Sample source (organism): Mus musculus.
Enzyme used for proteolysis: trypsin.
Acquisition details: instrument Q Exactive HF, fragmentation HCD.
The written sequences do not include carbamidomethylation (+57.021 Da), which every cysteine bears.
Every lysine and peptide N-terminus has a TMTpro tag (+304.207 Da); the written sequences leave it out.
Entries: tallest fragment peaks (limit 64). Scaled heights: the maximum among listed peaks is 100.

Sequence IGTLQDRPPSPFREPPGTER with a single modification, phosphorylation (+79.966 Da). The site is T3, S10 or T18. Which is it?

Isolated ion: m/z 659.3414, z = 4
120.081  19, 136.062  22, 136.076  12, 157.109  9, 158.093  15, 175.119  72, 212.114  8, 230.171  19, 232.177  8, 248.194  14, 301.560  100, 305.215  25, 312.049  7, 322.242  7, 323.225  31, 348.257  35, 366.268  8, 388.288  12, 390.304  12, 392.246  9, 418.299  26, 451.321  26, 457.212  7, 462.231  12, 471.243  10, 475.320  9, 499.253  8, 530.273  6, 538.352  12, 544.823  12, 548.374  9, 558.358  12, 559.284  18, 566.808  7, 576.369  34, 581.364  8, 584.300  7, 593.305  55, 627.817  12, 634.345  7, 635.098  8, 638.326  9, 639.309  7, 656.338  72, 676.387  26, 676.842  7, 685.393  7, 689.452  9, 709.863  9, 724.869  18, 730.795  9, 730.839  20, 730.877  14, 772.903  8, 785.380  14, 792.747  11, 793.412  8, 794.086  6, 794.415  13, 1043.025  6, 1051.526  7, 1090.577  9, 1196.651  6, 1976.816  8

The location is S10: IGTLQDRPPS[Phospho]PFREPPGTER. With the modification on S10 there is a fit to b7^2+ at 544.823, b3 at 576.369 and b4 at 689.452; with it on T3 there is not. The modification must be on S10, not on T18, to fit y5 at 559.284, y10^2+ at 593.305 and y6 at 656.338.

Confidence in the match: confident, 99%
Fragment ions: [(120.081, "immonium F"), (157.109, "y1-18"), (158.093, "y1-17"), (175.119, "y1"), (305.215, "cleaved tag"), (390.304, "a1"), (418.299, "b1"), (462.231, "y4"), (471.243, "y8^2+"), (475.320, "b2"), (530.273, "internal PFRE"), (544.823, "b7^2+"), (548.374, "a3"), (558.358, "b3-18"), (559.284, "y5"), (576.369, "b3"), (584.300, "y10-18^2+"), (593.305, "y10^2+"), (627.817, "y11-98^2+"), (638.326, "y6-18"), (639.309, "y6-17"), (656.338, "y6"), (676.387, "b10-98^2+"), (689.452, "b4"), (724.869, "y13-98^2+"), (785.380, "y7")]